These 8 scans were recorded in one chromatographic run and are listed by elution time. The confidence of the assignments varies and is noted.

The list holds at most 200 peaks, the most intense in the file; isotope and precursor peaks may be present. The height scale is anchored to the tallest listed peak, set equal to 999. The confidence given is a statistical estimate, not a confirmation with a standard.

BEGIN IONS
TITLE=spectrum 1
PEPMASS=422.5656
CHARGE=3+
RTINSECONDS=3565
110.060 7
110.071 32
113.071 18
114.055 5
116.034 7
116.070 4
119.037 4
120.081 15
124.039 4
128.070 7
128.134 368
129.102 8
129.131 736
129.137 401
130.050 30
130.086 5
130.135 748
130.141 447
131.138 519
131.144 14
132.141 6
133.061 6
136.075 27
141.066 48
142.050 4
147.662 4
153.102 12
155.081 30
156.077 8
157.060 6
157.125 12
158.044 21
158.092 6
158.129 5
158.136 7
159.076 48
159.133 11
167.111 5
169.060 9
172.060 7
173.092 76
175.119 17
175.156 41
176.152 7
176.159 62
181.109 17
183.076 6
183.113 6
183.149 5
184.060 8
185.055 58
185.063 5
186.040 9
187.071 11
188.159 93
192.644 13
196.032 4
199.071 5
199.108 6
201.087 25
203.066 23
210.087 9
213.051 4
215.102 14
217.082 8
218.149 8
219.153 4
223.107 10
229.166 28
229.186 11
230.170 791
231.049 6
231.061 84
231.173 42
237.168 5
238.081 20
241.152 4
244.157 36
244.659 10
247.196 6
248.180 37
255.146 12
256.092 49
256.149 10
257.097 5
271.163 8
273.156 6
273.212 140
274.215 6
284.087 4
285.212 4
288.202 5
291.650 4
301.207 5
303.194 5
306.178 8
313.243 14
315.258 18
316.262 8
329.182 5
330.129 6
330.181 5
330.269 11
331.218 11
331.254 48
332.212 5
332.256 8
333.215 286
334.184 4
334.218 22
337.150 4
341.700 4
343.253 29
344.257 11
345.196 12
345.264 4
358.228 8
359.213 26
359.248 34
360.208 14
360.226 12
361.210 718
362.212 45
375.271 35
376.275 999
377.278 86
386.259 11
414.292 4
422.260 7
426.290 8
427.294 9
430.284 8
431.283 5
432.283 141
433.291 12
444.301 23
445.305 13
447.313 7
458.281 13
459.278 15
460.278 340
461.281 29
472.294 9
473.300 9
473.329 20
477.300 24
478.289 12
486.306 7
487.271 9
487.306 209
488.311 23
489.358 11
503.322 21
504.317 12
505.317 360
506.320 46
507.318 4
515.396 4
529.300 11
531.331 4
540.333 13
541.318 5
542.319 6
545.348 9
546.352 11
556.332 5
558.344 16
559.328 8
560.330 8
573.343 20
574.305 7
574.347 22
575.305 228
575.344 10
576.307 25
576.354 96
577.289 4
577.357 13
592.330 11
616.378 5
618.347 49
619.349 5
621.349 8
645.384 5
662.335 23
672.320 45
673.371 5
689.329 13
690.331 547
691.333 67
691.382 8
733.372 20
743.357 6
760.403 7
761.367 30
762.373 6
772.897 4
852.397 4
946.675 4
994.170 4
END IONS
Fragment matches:
- y1, 376.275
- y2, 505.317
- y3, 576.354
- y4, 691.382
- b1, 361.210
- b2, 460.278
- b3, 575.305
- b4, 690.331
- b5, 761.367
- y1-NH3, 359.248
- y2-H2O, 487.306
- y2-H2O++, 244.157
- y3-H2O, 558.344
- y3-NH3, 559.328
- y4-H2O, 673.371
- b4-H2O, 672.320
- b5-H2O, 743.357
- a1, 333.215
- a2, 432.283
- a4, 662.335
- a5, 733.372
- DA-CO internal, 159.076
- AE-CO internal, 173.092
- AE-H2O internal, 183.076
- DA internal, 187.071
- AE internal, 201.087
- N(+0.98)D-CO internal, 203.066
- VN(+0.98) internal, 215.102
- N(+0.98)D internal, 231.061
- VN(+0.98)D internal, 330.129
- intact tag, 230.170
- reporter ion, 128.134
- reporter ion, 129.131
- reporter ion, 129.137
- reporter ion, 130.135
- reporter ion, 130.141
- reporter ion, 131.138
- reporter ion, 131.144
- reporter ion iso1, 132.141
- intact tag iso1, 231.173
- y2-H2O++ iso1, 244.659
- a1 iso1, 334.218
- b1 iso1, 362.212
- y1 iso1, 377.278
- b2 iso1, 461.281
- y2-H2O iso1, 488.311
- y2 iso1, 506.320
- b3 iso1, 576.307
- y3 iso1, 577.357
- b4 iso1, 691.333
- b5 iso1, 762.373
Candidates: {"(+229.16)-MVN(+0.98)DAEK(+229.16)": "confident"}
Matched intensity: 82%; Species: Homo sapiens; Measured neutral mass: 1264.675 Da; Order taken from the database: none

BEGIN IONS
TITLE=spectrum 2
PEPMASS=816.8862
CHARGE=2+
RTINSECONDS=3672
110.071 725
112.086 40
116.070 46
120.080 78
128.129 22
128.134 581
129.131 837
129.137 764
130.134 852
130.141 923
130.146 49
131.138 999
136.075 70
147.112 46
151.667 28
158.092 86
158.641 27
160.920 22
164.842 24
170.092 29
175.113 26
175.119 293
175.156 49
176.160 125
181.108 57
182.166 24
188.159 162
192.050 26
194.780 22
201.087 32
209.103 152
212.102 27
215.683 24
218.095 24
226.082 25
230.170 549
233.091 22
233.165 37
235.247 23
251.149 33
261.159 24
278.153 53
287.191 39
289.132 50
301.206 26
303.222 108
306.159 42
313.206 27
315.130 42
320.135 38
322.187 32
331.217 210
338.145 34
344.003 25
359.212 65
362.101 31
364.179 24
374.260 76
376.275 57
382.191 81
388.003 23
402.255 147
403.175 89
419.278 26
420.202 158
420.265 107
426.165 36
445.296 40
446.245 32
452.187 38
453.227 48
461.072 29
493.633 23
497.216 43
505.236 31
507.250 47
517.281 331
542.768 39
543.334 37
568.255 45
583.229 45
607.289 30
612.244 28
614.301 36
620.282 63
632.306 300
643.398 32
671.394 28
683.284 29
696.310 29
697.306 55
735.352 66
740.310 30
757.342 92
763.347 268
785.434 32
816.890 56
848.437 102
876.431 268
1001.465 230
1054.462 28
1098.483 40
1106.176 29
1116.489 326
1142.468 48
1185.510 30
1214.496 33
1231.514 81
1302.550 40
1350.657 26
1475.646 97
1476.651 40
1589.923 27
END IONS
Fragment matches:
- y1, 175.119
- y2, 306.159
- y3, 420.202
- y5, 620.282
- y6, 757.342
- y8, 1001.465
- y9, 1116.489
- y10, 1231.514
- y11, 1302.550
- b1, 331.217
- b2, 402.255
- b3, 517.281
- b4, 632.306
- b5, 763.347
- b6, 876.431
- b7++, 507.250
- b8++, 542.768
- b9++, 607.289
- y1-NH3, 158.092
- y2-NH3, 289.132
- y3-NH3, 403.175
- y6-NH3, 740.310
- y9-H2O, 1098.483
- y10-NH3, 1214.496
- b4-H2O, 614.301
- a1, 303.222
- a2, 374.260
- a5, 735.352
- a6, 848.437
- precursor++, 816.890
- HA-CO internal, 181.108
- AE internal, 201.087
- HA internal, 209.103
- IH internal, 251.149
- AEN internal, 315.130
- HAE-H2O internal, 320.135
- IHA internal, 322.187
- HAE internal, 338.145
- N(+0.98)DM internal, 362.101
- MIH internal, 382.191
- HAEN internal, 452.187
- MIHA internal, 453.227
- DMIH internal, 497.216
- imm H, 110.071
- imm R-NH3, 112.086
- intact tag, 230.170
- reporter ion, 128.129
- reporter ion, 128.134
- reporter ion, 129.131
- reporter ion, 129.137
- reporter ion, 130.134
- reporter ion, 130.141
- reporter ion, 130.146
- reporter ion, 131.138
Candidates: {"(+229.16)-TAN(+0.98)DMIHAENMR": "confident"}
Matched intensity: 82%; Species: Homo sapiens; Measured neutral mass: 1631.758 Da; Order taken from the database: none

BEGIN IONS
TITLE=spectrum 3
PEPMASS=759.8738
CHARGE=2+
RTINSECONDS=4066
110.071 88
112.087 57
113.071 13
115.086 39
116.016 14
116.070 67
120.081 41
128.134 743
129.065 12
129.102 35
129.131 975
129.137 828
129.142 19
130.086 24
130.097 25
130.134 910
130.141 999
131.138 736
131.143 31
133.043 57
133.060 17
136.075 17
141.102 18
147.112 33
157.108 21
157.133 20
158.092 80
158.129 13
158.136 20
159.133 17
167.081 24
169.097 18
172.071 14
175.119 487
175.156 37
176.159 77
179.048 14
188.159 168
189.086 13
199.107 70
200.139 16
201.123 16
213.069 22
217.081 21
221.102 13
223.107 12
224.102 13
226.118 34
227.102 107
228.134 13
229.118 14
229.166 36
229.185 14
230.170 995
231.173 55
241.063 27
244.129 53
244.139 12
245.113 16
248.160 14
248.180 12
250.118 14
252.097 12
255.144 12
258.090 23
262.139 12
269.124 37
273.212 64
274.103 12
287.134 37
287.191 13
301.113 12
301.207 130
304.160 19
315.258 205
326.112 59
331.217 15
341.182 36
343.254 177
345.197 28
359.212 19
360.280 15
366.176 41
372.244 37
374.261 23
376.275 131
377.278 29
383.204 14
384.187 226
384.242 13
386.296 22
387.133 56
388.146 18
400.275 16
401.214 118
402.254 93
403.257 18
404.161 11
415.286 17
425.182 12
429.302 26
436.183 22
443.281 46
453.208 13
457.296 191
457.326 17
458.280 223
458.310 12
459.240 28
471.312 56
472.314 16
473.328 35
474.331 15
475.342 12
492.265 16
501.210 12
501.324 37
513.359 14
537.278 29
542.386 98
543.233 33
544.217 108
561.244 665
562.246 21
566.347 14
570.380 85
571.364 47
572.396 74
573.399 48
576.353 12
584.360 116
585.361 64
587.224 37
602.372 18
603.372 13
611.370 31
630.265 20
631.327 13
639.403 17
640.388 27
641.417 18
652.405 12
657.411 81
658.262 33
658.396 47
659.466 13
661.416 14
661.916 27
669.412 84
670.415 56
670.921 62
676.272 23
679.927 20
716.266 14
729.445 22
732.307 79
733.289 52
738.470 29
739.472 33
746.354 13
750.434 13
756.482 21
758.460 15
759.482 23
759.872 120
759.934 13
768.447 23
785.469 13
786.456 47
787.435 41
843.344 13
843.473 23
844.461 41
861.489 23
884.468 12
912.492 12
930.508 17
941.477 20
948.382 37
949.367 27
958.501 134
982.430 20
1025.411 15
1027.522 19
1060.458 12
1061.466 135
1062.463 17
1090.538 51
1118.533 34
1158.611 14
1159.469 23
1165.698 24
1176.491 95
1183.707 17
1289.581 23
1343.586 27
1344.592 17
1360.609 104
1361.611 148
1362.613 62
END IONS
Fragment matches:
- y1, 175.119
- y2, 304.160
- y3, 401.214
- y4, 561.244
- y6, 732.307
- y8, 948.382
- y9, 1061.466
- y10, 1176.491
- b1, 343.254
- b2, 458.280
- b3, 571.364
- b4, 658.396
- b5, 787.435
- b6, 844.461
- b7, 958.501
- b8, 1118.533
- y1-H2O, 157.108
- y1-NH3, 158.092
- y2-NH3, 287.134
- y3-H2O, 383.204
- y3-NH3, 384.187
- y4-H2O, 543.233
- y4-NH3, 544.217
- y5-NH3, 658.262
- y7-H2O, 843.344
- y10-NH3, 1159.469
- b4-H2O, 640.388
- b7-NH3, 941.477
- a1, 315.258
- a7, 930.508
- a8, 1090.538
- precursor++, 759.872
- SEG internal, 274.103
- EGN internal, 301.113
- C(+57.02)PE internal, 387.133
- SEGN internal, 388.146
- imm R-NH3, 112.087
- imm C(cam), 133.043
- intact tag, 230.170
- reporter ion, 128.134
- reporter ion, 129.131
- reporter ion, 129.137
- reporter ion, 129.142
- reporter ion, 130.134
- reporter ion, 130.141
- reporter ion, 131.138
- reporter ion, 131.143
- intact tag iso1, 231.173
- y4 iso1, 562.246
- y9 iso1, 1062.463
Candidates: {"(+229.16)-IN(+0.98)ISEGNC(+57.02)PER": "possible", "(+229.16)-INISEGN(+0.98)C(+57.02)PER": "possible"}
The site of the modification is ambiguous.
Measured neutral mass: 1517.733 Da

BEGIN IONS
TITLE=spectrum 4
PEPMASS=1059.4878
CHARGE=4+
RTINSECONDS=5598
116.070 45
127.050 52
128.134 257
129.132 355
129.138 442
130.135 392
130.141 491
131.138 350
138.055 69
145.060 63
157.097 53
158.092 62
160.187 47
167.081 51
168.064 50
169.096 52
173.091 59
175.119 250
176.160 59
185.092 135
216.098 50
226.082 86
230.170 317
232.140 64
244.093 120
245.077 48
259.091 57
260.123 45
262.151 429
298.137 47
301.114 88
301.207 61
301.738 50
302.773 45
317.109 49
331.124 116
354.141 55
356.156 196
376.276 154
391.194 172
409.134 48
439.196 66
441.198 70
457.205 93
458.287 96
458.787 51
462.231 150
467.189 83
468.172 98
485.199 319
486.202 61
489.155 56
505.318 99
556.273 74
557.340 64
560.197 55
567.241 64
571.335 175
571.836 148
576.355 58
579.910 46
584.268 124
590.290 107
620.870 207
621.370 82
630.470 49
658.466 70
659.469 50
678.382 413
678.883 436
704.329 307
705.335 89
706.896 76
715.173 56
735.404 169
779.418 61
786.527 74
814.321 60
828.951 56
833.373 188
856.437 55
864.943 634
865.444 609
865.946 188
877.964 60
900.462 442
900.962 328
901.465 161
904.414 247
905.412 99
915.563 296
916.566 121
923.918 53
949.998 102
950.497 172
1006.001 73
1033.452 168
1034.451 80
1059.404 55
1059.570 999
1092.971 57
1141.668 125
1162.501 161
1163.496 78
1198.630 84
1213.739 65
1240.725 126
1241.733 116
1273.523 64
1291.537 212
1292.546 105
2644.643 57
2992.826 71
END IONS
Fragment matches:
- y1, 175.119
- y2, 262.151
- y3, 391.194
- y4, 462.231
- y5, 590.290
- y6, 704.329
- y7, 833.373
- y8, 904.414
- y9, 1033.452
- y10, 1162.501
- y11, 1291.537
- b1, 301.207
- b2, 658.466
- b3, 786.527
- b4, 915.563
- b4++, 458.287
- b6, 1141.668
- b6++, 571.335
- b7, 1240.725
- b7++, 620.870
- b8++, 678.382
- b9++, 706.896
- b10++, 735.404
- b13++, 864.943
- b14++, 900.462
- b15++, 949.998
- y1-NH3, 158.092
- y11-H2O, 1273.523
- b13-NH3++, 856.437
- a2, 630.470
- GS-H2O internal, 127.050
- GS internal, 145.060
- PS-CO internal, 157.097
- PS-H2O internal, 167.081
- PS internal, 185.092
- NE-CO internal, 216.098
- NE-H2O internal, 226.082
- NE internal, 244.093
- EE internal, 259.091
- GNE internal, 301.114
- N(+0.98)GGS internal, 317.109
- SEN internal, 331.124
- PSGN internal, 356.156
- PEVN(+0.98) internal, 441.198
- PSGNE internal, 485.199
- PSGNEV internal, 584.268
- intact tag, 230.170
- reporter ion, 128.134
- reporter ion, 129.132
- reporter ion, 129.138
- reporter ion, 130.135
- reporter ion, 130.141
- reporter ion, 131.138
- b4++ iso1, 458.787
- PSGNE internal iso1, 486.202
- b6++ iso1, 571.836
- b7++ iso1, 621.370
- b2 iso1, 659.469
- b8++ iso1, 678.883
- y6 iso1, 705.335
- b13++ iso1, 865.444
- b13++ iso2, 865.946
- b14++ iso1, 900.962
- b14++ iso2, 901.465
- y8 iso1, 905.412
- b4 iso1, 916.566
- b15++ iso1, 950.497
- y9 iso1, 1034.451
- y10 iso1, 1163.496
- b7 iso1, 1241.733
- y11 iso1, 1292.546
Candidates: {"(+229.16)-AK(+229.16)QEPEVN(+0.98)GGSGDAVPSGNEVSENMEEEAENQAESR picked at isotope +1": "possible", "(+229.16)-AK(+229.16)QEPEVN(+0.98)GGSGDAVPSGN(+0.98)EVSENMEEEAENQAESR": "unlikely", "(+229.16)-AK(+229.16)QEPEVN(+0.98)GGSGDAVPSGNEVSEN(+0.98)MEEEAENQAESR": "unlikely"}
Species: Homo sapiens; Measured neutral mass: 4233.922 Da (M+1 peak)

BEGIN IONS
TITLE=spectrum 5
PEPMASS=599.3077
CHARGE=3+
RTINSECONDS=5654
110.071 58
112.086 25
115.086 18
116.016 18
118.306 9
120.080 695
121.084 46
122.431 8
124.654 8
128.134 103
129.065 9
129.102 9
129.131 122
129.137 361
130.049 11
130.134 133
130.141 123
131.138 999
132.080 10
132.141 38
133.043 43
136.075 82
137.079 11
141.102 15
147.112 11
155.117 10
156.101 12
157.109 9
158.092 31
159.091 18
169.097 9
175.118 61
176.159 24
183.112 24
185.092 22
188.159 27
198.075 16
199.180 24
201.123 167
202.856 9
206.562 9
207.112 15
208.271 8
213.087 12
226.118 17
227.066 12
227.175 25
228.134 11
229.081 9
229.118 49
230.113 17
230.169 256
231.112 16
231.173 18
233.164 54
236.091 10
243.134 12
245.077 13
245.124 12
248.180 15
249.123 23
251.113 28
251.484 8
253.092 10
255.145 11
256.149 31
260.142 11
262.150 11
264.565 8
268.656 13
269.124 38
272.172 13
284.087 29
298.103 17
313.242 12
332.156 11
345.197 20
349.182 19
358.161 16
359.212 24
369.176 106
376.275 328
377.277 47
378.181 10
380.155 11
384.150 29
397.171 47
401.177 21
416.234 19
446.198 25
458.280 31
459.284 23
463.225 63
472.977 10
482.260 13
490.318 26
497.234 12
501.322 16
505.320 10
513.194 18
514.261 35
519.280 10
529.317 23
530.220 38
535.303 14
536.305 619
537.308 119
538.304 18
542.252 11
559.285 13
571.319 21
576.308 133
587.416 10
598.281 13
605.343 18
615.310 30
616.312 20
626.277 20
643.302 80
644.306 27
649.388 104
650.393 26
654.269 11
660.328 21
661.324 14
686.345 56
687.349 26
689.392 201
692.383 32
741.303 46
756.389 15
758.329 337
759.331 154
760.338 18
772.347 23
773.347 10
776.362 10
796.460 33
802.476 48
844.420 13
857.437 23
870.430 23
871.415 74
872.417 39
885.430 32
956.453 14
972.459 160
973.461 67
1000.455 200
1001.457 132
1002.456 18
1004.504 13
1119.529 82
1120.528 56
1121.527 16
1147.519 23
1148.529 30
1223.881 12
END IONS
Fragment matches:
- y1, 376.275
- y2, 536.305
- y2++, 268.656
- y3, 649.388
- y4, 796.460
- b2, 229.118
- b3, 358.161
- b4, 514.261
- b5, 643.302
- b6, 758.329
- b7, 871.415
- b8, 1000.455
- b9, 1147.519
- y2-NH3, 519.280
- y2-NH3++, 260.142
- b4-NH3, 497.234
- b4-NH3++, 249.123
- b5-NH3, 626.277
- b6-NH3, 741.303
- a2, 201.123
- a5, 615.310
- a8, 972.459
- a9, 1119.529
- ED-H2O internal, 227.066
- IE internal, 243.134
- ED internal, 245.077
- RED internal, 401.177
- ERED internal, 530.220
- imm R-NH3, 112.086
- imm F, 120.080
- imm C(cam), 133.043
- intact tag, 230.169
- reporter ion, 128.134
- reporter ion, 129.131
- reporter ion, 129.137
- reporter ion, 130.134
- reporter ion, 130.141
- reporter ion, 131.138
- imm F iso1, 121.084
- reporter ion iso1, 132.141
- intact tag iso1, 231.173
- y1 iso1, 377.277
- y2 iso1, 537.308
- a5 iso1, 616.312
- b5 iso1, 644.306
- y3 iso1, 650.393
- b6 iso1, 759.331
- b6 iso2, 760.338
- b7 iso1, 872.417
- a8 iso1, 973.461
- b8 iso1, 1001.457
- b8 iso2, 1002.456
- a9 iso1, 1120.528
- a9 iso2, 1121.527
- b9 iso1, 1148.529
Candidates: {"DIEREDIEFIC(+57.02)K(+229.16)": "confident"}
Matched intensity: 72%; Species: Homo sapiens; Measured neutral mass: 1794.901 Da; Order taken from the database: D1-I2

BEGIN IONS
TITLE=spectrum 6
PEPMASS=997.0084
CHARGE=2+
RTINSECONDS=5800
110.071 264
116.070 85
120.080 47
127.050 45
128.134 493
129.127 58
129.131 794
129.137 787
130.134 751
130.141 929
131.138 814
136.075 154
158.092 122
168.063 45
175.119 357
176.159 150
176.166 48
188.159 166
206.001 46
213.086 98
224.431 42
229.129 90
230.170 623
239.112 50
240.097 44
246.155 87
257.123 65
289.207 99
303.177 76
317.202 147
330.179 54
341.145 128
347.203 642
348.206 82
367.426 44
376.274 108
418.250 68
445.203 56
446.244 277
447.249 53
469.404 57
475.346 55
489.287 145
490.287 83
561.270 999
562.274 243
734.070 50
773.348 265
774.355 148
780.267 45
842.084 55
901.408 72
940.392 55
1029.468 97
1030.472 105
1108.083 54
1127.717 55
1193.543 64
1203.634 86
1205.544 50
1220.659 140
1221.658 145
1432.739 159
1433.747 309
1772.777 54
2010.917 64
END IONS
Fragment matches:
- y1, 175.119
- y2, 246.155
- y3, 347.203
- y10, 1220.659
- y12, 1432.739
- b1, 317.202
- b2, 446.244
- b3, 561.270
- b5, 773.348
- b6, 901.408
- b7, 1029.468
- y1-NH3, 158.092
- y2-NH3, 229.129
- y3-NH3, 330.179
- y4-NH3, 445.203
- y10-NH3, 1203.634
- a1, 289.207
- a2, 418.250
- DP internal, 213.086
- QQ internal, 257.123
- PDQ internal, 341.145
- imm Y, 136.075
- intact tag, 230.170
- reporter ion, 128.134
- reporter ion, 129.127
- reporter ion, 129.131
- reporter ion, 129.137
- reporter ion, 130.134
- reporter ion, 130.141
- reporter ion, 131.138
- y3 iso1, 348.206
- b2 iso1, 447.249
- b3 iso1, 562.274
- b5 iso1, 774.355
- b7 iso1, 1030.472
- y10 iso1, 1221.658
Candidates: {"(+229.16)-SEDPDQQYLILN(+0.98)TAR": "confident"}
Matched intensity: 81%; Species: Homo sapiens; Measured neutral mass: 1992.002 Da; Order taken from the database: P4-D5, Y8-N12

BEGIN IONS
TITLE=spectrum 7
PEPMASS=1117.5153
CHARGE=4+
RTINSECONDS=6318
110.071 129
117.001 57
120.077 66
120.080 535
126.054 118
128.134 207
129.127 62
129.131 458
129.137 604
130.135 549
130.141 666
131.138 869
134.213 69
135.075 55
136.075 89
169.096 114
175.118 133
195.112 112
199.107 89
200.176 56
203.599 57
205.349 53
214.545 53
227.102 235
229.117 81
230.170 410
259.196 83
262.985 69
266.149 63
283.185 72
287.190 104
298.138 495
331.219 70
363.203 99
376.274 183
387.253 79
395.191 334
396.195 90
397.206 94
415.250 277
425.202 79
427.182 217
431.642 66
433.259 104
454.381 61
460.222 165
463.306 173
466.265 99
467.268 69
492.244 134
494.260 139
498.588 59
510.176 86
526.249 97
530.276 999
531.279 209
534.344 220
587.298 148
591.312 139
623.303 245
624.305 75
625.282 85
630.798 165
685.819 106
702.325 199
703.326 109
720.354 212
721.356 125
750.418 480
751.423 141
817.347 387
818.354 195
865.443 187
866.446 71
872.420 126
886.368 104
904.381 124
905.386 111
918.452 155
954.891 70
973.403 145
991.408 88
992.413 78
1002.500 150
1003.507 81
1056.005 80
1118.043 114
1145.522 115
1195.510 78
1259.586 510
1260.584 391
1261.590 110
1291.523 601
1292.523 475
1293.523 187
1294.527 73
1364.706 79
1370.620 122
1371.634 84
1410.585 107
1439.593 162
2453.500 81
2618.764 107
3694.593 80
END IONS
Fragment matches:
- y1, 376.274
- y2, 463.306
- y3, 534.344
- y5, 750.418
- y6, 865.443
- y7, 1002.500
- y9, 1259.586
- y17++, 1056.005
- b1, 287.190
- b2, 415.250
- b3, 530.276
- b4, 587.298
- b5, 702.325
- b6, 817.347
- b7, 904.381
- b8, 991.408
- b12, 1291.523
- y10-NH3, 1370.620
- y10-NH3++, 685.819
- b7-H2O, 886.368
- b8-H2O, 973.403
- a1, 259.196
- a2, 387.253
- PA internal, 169.096
- PP internal, 195.112
- PT internal, 199.107
- EP internal, 227.102
- EV internal, 229.117
- PPA internal, 266.149
- PAE internal, 298.138
- PPPA internal, 363.203
- PPAE internal, 395.191
- PAEV internal, 397.206
- EPTP internal, 425.202
- PEAE internal, 427.182
- PPPAE internal, 492.244
- PPAEV internal, 494.260
- PC(+57.02)HD internal, 510.176
- PAEVE internal, 526.249
- PPPAEV internal, 591.312
- PPAEVE internal, 623.303
- PTPEAE internal, 625.282
- imm H, 110.071
- imm F, 120.080
- intact tag, 230.170
- reporter ion, 128.134
- reporter ion, 129.127
- reporter ion, 129.131
- reporter ion, 129.137
- reporter ion, 130.135
- reporter ion, 130.141
- reporter ion, 131.138
- PPAE internal iso1, 396.195
- b3 iso1, 531.279
- PPAEVE internal iso1, 624.305
- b5 iso1, 703.326
- y5 iso1, 751.423
- b6 iso1, 818.354
- y6 iso1, 866.446
- b7 iso1, 905.386
- b8 iso1, 992.413
- y7 iso1, 1003.507
- y9 iso1, 1260.584
- y9 iso2, 1261.590
- b12 iso1, 1292.523
- b12 iso2, 1293.523
- b12 iso3, 1294.527
- y10-NH3 iso1, 1371.634
Candidates: {"(+229.16)-GQN(+0.98)GDDSSAGGDFPPPAEVEPTPEAELLAQPC(+57.02)HDSEASK(+229.16) picked at isotope +1": "likely", "(+229.16)-GQN(+0.98)GDDSSAGGDFPPPAEVEPTPEAELLAQ(+0.98)PC(+57.02)HDSEASK(+229.16)": "unlikely"}
The 1 Da shift has two readings: isotope or deamidation.
Species: Homo sapiens; Measured neutral mass: 4466.032 Da (M+1 peak)

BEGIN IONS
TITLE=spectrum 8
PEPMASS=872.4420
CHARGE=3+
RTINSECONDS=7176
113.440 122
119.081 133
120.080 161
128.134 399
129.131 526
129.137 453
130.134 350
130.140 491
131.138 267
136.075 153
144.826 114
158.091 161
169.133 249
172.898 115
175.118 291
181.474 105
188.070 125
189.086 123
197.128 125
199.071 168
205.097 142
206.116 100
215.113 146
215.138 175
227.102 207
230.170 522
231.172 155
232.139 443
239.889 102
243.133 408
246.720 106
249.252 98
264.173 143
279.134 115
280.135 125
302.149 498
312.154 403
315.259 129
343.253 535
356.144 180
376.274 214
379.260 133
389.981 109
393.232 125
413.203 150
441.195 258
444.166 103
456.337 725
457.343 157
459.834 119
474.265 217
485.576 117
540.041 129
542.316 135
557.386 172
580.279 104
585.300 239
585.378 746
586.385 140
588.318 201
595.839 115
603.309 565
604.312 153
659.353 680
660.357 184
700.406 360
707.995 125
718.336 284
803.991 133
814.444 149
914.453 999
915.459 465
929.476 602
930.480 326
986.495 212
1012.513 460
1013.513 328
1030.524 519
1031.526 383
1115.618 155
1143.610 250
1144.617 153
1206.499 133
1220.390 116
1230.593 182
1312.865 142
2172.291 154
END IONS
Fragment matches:
- y1, 175.118
- y2, 232.139
- y4, 474.265
- y5, 603.309
- y6, 718.336
- y8, 914.453
- y11, 1230.593
- b1, 343.253
- b2, 456.337
- b3, 585.378
- b4, 700.406
- b5, 814.444
- b6, 929.476
- b7, 1030.524
- b8, 1143.610
- y1-NH3, 158.091
- y2-NH3, 215.113
- y5-H2O, 585.300
- b7-H2O, 1012.513
- a1, 315.259
- a3, 557.386
- a8, 1115.618
- PV-CO internal, 169.133
- ST internal, 189.086
- PV internal, 197.128
- TI internal, 215.138
- IE internal, 243.133
- PVD internal, 312.154
- PVDE internal, 441.195
- intact tag, 230.170
- reporter ion, 128.134
- reporter ion, 129.131
- reporter ion, 129.137
- reporter ion, 130.134
- reporter ion, 130.140
- reporter ion, 131.138
- intact tag iso1, 231.172
- b2 iso1, 457.343
- b3 iso1, 586.385
- y5 iso1, 604.312
- y8 iso1, 915.459
- b6 iso1, 930.480
- b7-H2O iso1, 1013.513
- b7 iso1, 1031.526
- b8 iso1, 1144.617
Candidates: {"(+229.16)-LIEN(+0.98)NDTILESTQPVDELEGR": "probable"}
Matched intensity: 70%; Species: Homo sapiens; Measured neutral mass: 2614.304 Da; Order taken from the database: L9-E10, S11-Q13, P14-V15, L18-E19

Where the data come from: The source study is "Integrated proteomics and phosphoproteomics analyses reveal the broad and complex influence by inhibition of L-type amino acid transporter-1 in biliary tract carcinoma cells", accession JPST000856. This sample is of Homo sapiens origin. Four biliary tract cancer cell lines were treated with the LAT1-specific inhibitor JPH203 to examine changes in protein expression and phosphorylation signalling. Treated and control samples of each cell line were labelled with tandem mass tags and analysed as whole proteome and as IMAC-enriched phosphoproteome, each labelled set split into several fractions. Sample conditions: strain: KKU-100; material: biliary tract cancer cells; extract: whole proteome. The proteins had been digested by trypsin. Which instrument? Q Exactive.